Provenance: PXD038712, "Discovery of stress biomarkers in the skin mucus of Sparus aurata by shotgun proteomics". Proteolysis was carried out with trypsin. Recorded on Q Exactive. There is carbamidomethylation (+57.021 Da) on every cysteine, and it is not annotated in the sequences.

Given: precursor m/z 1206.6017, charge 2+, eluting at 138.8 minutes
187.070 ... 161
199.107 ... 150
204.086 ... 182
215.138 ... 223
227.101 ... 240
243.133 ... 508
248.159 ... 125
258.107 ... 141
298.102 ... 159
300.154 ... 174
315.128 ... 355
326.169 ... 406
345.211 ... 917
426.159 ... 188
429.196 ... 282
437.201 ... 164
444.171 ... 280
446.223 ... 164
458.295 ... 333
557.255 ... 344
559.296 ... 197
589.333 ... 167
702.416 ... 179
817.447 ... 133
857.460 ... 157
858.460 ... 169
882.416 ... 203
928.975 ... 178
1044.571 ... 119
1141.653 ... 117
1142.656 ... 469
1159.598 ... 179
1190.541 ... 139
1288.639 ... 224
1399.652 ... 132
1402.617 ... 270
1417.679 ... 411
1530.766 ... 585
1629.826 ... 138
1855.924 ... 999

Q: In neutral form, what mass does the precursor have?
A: First m/z − 1.00728, then × 2: 2411.189 Da.

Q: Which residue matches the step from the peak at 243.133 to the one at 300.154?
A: They sit 57.021 apart, and that matches glycine (G) (residue mass 57.021).

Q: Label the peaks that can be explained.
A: 248.159 is y2 +TK, 345.211 is y3 +P, 458.295 is y4 +L, 589.333 is y5 +M, 702.416 is y6 +L, 817.447 is y7 +D, 1044.571 is y9 +NL, 1159.598 is y10 +D, 1288.639 is y11 +E, 1417.679 is y12 +E, 1530.766 is y13 +L, 1629.826 is y14 +V, 1855.924 is y16 +PE, 243.133 is b2 +IE, 300.154 is b3 +G, 429.196 is b4 +E, 557.255 is b5 +Q, 882.416 is b8 +PEV, 215.138 is a2, 187.070 is internal-EG, 199.107 is internal-PT, 227.101 is internal-PE, 258.107 is internal-EQ, 315.128 is internal-GEQ, 326.169 is internal-PEV, 444.171 is internal-EGEQ

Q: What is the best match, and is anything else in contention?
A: IEGEQPEVLEEDNLDLMLPTK (0.99)